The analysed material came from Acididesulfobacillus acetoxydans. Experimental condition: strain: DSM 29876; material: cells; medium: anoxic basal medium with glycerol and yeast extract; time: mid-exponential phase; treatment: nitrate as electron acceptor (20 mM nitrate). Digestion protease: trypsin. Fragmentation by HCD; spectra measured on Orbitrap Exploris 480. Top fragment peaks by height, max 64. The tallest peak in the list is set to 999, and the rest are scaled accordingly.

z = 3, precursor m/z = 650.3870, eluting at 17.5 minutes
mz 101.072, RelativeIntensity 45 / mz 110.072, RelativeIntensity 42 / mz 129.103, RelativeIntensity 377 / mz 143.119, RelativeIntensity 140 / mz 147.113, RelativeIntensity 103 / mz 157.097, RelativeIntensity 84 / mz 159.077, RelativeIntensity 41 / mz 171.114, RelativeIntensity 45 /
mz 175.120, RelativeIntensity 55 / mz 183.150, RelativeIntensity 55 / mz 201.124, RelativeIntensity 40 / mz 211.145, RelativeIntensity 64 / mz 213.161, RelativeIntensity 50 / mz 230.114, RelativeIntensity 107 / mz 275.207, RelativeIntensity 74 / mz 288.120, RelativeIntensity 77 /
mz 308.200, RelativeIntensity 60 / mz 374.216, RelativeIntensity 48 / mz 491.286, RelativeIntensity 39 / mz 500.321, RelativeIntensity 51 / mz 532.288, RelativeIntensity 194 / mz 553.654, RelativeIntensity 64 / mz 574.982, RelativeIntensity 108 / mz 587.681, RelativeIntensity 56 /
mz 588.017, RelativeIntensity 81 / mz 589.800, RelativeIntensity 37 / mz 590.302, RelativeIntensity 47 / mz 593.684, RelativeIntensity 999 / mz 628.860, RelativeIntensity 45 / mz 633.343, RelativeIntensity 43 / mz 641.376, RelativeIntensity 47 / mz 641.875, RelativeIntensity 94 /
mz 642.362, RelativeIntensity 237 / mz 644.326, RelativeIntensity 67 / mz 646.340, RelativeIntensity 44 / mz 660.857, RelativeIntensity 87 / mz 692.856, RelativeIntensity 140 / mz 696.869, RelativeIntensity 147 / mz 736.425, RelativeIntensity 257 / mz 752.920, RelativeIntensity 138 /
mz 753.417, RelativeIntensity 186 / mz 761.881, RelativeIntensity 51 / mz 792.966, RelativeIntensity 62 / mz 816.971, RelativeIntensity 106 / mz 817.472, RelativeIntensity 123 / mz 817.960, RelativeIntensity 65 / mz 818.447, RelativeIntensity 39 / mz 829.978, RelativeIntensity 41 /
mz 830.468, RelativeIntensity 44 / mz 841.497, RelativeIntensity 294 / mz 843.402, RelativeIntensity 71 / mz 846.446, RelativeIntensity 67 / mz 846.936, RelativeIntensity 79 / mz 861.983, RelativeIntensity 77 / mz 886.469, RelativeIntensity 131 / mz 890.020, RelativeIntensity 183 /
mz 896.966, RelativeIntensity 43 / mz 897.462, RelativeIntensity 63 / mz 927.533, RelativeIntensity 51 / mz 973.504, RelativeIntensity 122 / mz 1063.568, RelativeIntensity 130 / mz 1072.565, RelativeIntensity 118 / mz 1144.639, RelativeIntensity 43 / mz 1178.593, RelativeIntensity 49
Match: GLPPLPAHRPLLEGPEKK 0.90
Modifications: none
Formula: C90H149N25O23
Calculated mass: 1948.1258 Da
Mass error: +6.8 ppm
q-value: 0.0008
Protein match: Dimethyl sulfoxide reductase DmsA (DEACI_1820, A0A8S0XWP5)
Residues: 538-555
Species: Acididesulfobacillus acetoxydans
Observed mass: 1948.139 Da
Residues whose order the peaks leave open: G1-L2, P6-E16
Fragment matches:
Imm-H	110.07
y1-18	129.10
a2	143.12
y1	147.11
b2	171.11
y2	275.21
y16^3	593.68
y13^2	736.43
y14^2	792.97
y15^2	841.50
y16^2	890.02